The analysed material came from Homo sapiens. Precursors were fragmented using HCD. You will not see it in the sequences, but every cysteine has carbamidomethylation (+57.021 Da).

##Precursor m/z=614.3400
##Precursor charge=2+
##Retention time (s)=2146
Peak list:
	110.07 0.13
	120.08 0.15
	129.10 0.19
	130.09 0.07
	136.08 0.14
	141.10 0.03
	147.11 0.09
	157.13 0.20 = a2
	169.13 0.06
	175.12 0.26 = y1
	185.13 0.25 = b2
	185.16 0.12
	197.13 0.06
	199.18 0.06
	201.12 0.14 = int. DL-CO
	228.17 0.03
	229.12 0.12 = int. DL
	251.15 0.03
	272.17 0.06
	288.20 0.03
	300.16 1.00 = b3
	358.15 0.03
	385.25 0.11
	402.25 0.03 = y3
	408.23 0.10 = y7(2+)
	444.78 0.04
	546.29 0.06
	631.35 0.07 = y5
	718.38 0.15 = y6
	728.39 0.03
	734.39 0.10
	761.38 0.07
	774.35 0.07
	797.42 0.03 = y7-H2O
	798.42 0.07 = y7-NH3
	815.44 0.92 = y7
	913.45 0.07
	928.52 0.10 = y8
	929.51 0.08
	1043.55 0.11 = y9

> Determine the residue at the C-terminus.
Arginine, written R.

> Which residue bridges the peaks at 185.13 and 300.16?
Observed 115.03, residue mass 115.03, matched to aspartate (D).

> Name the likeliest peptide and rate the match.
  IADLPSTQLNR [99%]

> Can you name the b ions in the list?
b2 and b3.

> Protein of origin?
Dedicator of cytokinesis protein 8 (DOCK8, Q8NF50), residues 1316 to 1326.

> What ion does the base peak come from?
Ion b3 is the peak at m/z 300.16: the first 3 residues (IAD), charge 1+.

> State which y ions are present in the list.
y1, y3, y5, y6, y7, y8 and y9.